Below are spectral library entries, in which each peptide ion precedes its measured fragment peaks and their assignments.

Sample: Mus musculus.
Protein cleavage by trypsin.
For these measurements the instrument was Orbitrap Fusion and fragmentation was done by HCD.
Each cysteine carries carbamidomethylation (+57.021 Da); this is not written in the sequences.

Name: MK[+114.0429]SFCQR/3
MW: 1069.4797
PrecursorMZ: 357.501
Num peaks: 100
104.053 281 M immonium
105.066 122
110.071 441
112.087 57 R-NH3 immonium
115.050 135
115.087 63
116.017 82
116.070 85
120.081 999 F immonium
122.081 56
127.087 155
129.065 43
129.102 689
130.086 308
133.043 227 C(cam) immonium
136.076 126
140.143 142
141.102 646
146.060 80
147.113 285
151.088 57
155.082 76
157.613 142
158.092 140 y1-NH3
162.091 43
169.098 176
171.112 47
173.129 152
173.470 95
175.119 675 y1
178.065 93
200.140 49
201.124 49
207.113 296
214.119 149
216.098 46
218.150 128
221.103 53
226.118 67
231.113 120 b3^2+
232.141 49
235.117 62
240.134 247
243.147 108
244.166 124
244.202 57
249.098 56
253.132 54
256.129 43
257.197 127
260.198 45
262.138 63
268.139 52
269.124 75
271.141 134
274.186 92
283.176 56
286.151 281 y2-NH3
287.008 204
288.146 95
289.097 86
289.183 99
301.187 82
303.177 399 y2
311.171 127
314.218 140
317.166 73
335.145 57
345.157 45
349.714 63
360.224 71
374.187 46 b2
383.221 44
400.220 45
417.246 82
429.156 75
446.181 224 y3-NH3
457.278 371
459.300 58
463.208 816 y3
472.289 44
516.324 58
530.313 99
576.328 57
583.264 48
587.352 663
593.251 58 y4-NH3
594.337 46
604.380 44
610.278 333 y4
611.272 134
616.335 74
617.375 68
661.400 95
679.301 69 y5-H2O
680.287 74 y5-NH3
697.309 817 y5
707.295 55
718.423 149
882.425 51
ID confidence: 99%

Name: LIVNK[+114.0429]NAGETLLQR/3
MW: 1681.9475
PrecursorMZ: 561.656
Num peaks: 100
129.102 22
136.075 15
141.102 20
146.060 23
158.092 19 y1-NH3
175.119 133 y1
185.165 34 int. IV-CO
186.087 16 int. NA
187.144 42 int. TL-CO
199.181 999 a2
213.160 22 int. IV
214.119 39 int. VN
215.138 17 int. TL
227.175 386 b2
243.145 30
271.139 22
272.171 20
286.151 48 y2-NH3
300.166 16
303.177 180 y2
304.168 24
312.166 22
326.244 24 b3
340.161 57
357.188 117 int. NK[+114.0429]
368.156 18
382.209 16
385.183 33
399.236 43 y3-NH3
411.194 18
416.262 392 y3
428.224 49 int. K[+114.0429]NA
439.236 33
454.203 39
456.258 129 int. VNK[+114.0429]
471.229 40 int. NK[+114.0429]N
482.200 16
485.247 19 int. K[+114.0429]NAG
525.237 39
529.346 270 y4
536.250 19
542.267 41 int. NK[+114.0429]NA
553.272 38
565.325 30
570.302 45 int. VNK[+114.0429]N
586.385 15
593.831 23
596.317 24
599.290 20
604.822 16
607.285 20
613.341 44 y10-H2O^2+
613.831 59 y10-NH3^2+
618.820 19
622.343 155 y10^2+
624.312 60
627.338 33
627.831 26
630.394 529 y5
641.337 68
650.851 15
653.333 17
661.848 16
662.344 21
663.368 23
670.356 24 y11-H2O^2+
670.854 64 y11-NH3^2+
671.877 37
674.883 18
675.385 45
679.365 122 y11^2+
681.336 19
682.439 20
684.846 20
685.350 24
698.360 26
700.385 17
711.877 29
719.896 29 y12-H2O^2+
720.386 72 y12-NH3^2+
728.323 19
728.899 105 y12^2+
737.388 26
741.428 30 y6-H2O
754.419 15
759.437 212 y6
798.448 78 y7-H2O
799.441 44
810.374 23
816.459 758 y7
827.404 36
869.482 36 y8-H2O
887.495 401 y8
897.479 17
966.497 18
983.526 38 y9-H2O
984.517 70 y9-NH3
1001.539 446 y9
1012.507 31
1243.681 37 y10
ID confidence: 99%